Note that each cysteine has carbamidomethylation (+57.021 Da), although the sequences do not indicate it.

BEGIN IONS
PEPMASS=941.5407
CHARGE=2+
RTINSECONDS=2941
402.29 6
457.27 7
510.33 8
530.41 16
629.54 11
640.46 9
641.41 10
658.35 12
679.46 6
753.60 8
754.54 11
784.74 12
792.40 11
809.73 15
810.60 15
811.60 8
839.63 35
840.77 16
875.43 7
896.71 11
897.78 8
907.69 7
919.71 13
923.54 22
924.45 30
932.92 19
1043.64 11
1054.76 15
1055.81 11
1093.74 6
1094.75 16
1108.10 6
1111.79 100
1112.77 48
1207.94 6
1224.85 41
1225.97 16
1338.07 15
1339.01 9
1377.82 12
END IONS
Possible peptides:
* NSITELIGNTPIVKLNR | almost certain, 99%
Formula: C82H144N24O26
Share of listed intensity explained: 72%
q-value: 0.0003
From protein: Cysteine synthase (cysK, P37887)
Taxon: Bacillus subtilis
Termini: one end was not made by the enzyme
Order not fixed by the main ion series: N1-I3, T4-E5, N9-T10, P11-I12, L15-R17
Peak labels: 402.29: y3 | 530.41: y4 | 629.54: y5 | 839.63: y7 | 1054.76: y9 | 1111.79: y10 | 1224.85: y11 | 1338.07: y12 | 784.74: y14^2 | 658.35: b6 | 1043.64: b10 | 1093.74: y10-18 | 1094.75: y10-17 | 1207.94: y11-17 | 640.46: b6-18 | 641.41: b6-17 | 753.60: b7-18 | 754.54: b7-17 | 932.92: parent-18^2 | 840.77: y7 iso1 | 1055.81: y9 iso1 | 1112.77: y10 iso1 | 1225.97: y11 iso1 | 1339.01: y12 iso1

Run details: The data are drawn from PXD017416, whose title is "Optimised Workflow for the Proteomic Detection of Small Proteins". Organism of origin: Bacillus subtilis subsp. subtilis str. 168. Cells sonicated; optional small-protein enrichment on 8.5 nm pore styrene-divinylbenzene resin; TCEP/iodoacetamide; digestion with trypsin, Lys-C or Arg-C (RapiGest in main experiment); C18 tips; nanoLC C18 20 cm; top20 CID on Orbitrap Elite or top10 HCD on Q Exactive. Proteolytic enzyme: trypsin. Fragmentation method: CID. MS2 resolution: low (0.5 m/z tolerance).